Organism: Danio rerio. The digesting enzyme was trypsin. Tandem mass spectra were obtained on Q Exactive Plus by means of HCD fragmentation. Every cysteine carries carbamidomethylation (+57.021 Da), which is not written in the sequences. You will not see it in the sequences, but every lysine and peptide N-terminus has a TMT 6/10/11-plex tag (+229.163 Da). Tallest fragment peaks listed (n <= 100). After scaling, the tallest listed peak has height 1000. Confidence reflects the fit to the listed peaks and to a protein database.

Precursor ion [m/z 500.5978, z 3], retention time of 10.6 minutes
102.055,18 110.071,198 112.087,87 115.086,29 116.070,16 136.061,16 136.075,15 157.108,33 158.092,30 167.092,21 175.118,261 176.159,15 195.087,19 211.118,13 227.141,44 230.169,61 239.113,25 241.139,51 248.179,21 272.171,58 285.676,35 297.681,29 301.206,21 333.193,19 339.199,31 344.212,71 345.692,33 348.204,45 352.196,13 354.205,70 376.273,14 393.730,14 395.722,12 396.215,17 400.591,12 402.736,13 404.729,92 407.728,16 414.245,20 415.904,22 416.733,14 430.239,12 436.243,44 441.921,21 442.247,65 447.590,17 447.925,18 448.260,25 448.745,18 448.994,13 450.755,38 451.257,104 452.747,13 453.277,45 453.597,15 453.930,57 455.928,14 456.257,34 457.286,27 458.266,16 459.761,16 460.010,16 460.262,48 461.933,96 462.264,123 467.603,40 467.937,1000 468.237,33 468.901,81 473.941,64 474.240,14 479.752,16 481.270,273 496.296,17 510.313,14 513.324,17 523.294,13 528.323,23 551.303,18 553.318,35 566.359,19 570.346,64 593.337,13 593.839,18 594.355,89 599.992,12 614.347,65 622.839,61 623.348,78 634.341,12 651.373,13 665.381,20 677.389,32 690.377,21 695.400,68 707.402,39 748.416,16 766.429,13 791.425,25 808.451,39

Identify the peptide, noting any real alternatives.
  NHITHGS(ph)LRR (prob. 99%)

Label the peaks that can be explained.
[(110.07, "H immonium"), (112.09, "R-17 immonium"), (157.11, "y1-18"), (158.09, "y1-17"), (167.09, "HG-28 internal"), (175.12, "y1"), (195.09, "HG internal"), (211.12, "TH-28 internal"), (230.17, "intact tag"), (239.11, "TH internal"), (241.14, "b2^2"), (285.68, "y5-98^2"), (297.68, "b3^2"), (339.20, "b4-18^2"), (344.21, "b1"), (348.20, "b4^2"), (352.20, "HIT internal"), (354.21, "y6-98^2"), (404.73, "y7-98^2"), (407.73, "b5-18^2"), (416.73, "b5^2"), (436.24, "b6-18^2"), (453.28, "a2"), (467.94, "precursor-98^3"), (479.75, "b7-98^2"), (481.27, "b2"), (513.32, "y4-98"), (566.36, "a3"), (570.35, "y5-98"), (594.36, "b3"), (614.35, "b9-98^2"), (677.39, "b4-18"), (695.40, "b4"), (707.40, "y6-98"), (808.45, "y7-98")]

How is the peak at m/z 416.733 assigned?
The peak at m/z 416.733 belongs to b5^2, i.e. the first 5 residues (NHITH), charge 2+.

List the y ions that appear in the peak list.
y1.

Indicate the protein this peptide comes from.
Tensin-2 isoform X1 (tns2a, A0A8M9PL00), residues 982 to 991.